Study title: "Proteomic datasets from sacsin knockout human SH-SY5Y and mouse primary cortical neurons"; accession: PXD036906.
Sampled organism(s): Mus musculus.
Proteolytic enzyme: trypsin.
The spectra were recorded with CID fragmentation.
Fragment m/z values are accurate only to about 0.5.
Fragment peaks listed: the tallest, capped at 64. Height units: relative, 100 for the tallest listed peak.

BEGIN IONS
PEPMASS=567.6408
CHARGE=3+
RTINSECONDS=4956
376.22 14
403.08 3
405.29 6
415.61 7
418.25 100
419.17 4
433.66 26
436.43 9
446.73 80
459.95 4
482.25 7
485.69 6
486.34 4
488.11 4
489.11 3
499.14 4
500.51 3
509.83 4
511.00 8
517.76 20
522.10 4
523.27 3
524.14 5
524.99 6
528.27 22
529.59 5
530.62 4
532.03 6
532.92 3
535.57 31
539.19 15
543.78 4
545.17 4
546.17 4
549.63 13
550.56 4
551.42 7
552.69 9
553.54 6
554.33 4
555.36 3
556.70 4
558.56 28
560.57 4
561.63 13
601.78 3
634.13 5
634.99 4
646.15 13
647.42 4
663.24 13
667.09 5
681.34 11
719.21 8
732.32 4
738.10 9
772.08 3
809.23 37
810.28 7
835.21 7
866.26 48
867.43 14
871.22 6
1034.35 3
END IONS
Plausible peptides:
- (+229.16)-GVLFYGPPGC(+47.98)GK(+229.16), probability 0.85
Calculated monoisotopic mass: 1699.9009 Da
Precursor mass error: -0.2 ppm
Cleavages seen: 6 of 11
Source protein: Transitional endoplasmic reticulum ATPase (Vcp, Q01853)
Organism: Mus musculus
Measured neutral mass: 1699.901 Da
Peak assignments:
376.22	y1
418.25	y6++
433.66	b6++
446.73	y7++
499.14	b3
528.27	y8++
561.63	precursor-H2O+++
601.78	y9++
646.15	b4
663.24	b11++
738.10	y5
809.23	b5
810.28	b5 isotope
835.21	y6
866.26	b6
867.43	b6 isotope